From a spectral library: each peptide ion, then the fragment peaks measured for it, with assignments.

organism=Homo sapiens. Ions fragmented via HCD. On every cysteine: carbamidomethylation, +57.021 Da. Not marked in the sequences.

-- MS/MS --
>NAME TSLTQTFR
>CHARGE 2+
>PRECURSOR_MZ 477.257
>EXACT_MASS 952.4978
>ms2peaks
652.34 Th, 100 = y(5) / 765.43 Th, 58 = y(6) / 551.29 Th, 34 = y(4) / 161.09 Th, 27 = a(2) / 189.09 Th, 24 = b(2) / 852.46 Th, 19 = y(7) / 423.24 Th, 17 = y(3) / 284.16 Th, 17 = b(3)-H2O /
175.12 Th, 9 = y(1) / 116.07 Th, 8 / 143.08 Th, 8 / 173.13 Th, 7 = internal SL-CO / 322.19 Th, 6 = y(2) / 171.08 Th, 5 = b(2)-H2O / 534.27 Th, 5 = y(4)-NH3 / 215.14 Th, 5 = internal LT /
417.73 Th, 5 = y(7)-H2O^2+ / 212.14 Th, 4 / 747.42 Th, 4 = y(6)-H2O / 374.21 Th, 4 = y(6)-H2O^2+ / 662.33 Th, 4 / 635.33 Th, 4 / 634.33 Th, 4 = y(5)-H2O / 468.25 Th, 3 = p-H2O^2+ /
230.11 Th, 3 = internal TQ / 454.97 Th, 3 / 834.45 Th, 3 = y(7)-H2O / 187.14 Th, 3 = internal LT-CO / 302.17 Th, 3 = b(3) / 608.32 Th, 3 / 406.21 Th, 3 = y(3)-NH3 / 326.67 Th, 3 = y(5)^2+ /
446.24 Th, 3 / 748.41 Th, 3 / 533.28 Th, 3 = y(4)-H2O / 495.84 Th, 3 / 403.22 Th, 3 = b(4) / 305.16 Th, 3 = y(2)-NH3 / 120.08 Th, 3 = imm F / 201.12 Th, 2 = internal SL /
240.13 Th, 2 / 385.21 Th, 2 = b(4)-H2O / 450.24 Th, 2 / 409.22 Th, 2 / 835.44 Th, 2 / 158.09 Th, 2 = y(1)-NH3 / 145.06 Th, 2 / 591.29 Th, 2 /
317.67 Th, 1 = y(5)-H2O^2+ / 331.16 Th, 1 = internal TQT
Match confidence: confident